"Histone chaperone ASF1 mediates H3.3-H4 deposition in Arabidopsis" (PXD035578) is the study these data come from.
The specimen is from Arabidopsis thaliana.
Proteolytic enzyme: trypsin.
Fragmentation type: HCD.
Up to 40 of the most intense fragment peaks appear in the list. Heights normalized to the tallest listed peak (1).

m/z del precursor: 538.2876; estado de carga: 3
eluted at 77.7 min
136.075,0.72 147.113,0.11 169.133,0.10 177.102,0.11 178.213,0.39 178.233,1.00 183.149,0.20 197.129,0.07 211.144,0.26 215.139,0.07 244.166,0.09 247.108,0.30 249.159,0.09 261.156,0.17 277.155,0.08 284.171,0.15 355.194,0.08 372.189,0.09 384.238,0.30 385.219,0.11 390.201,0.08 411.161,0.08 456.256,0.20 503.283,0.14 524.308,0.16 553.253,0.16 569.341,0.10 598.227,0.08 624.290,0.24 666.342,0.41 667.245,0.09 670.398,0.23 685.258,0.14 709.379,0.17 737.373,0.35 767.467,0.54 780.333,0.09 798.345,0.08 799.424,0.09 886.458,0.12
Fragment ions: Y immonium 136.075; b5 666.342; b6 737.373; b2 211.144; int(PH(+57.02)FNA) 624.290; a2 183.149; y2 261.156; a6 709.379; int(PH(+57.02)FN) 553.253; y4 503.283; y1 147.113; y3-H2O 372.189; y3 390.201
Top candidate: IPH(+57.02)FNAPIYLENK (about even); alternatively (+57.02)-IPHFNAPIYLENK (less likely)
Observed mass: 1611.841 Da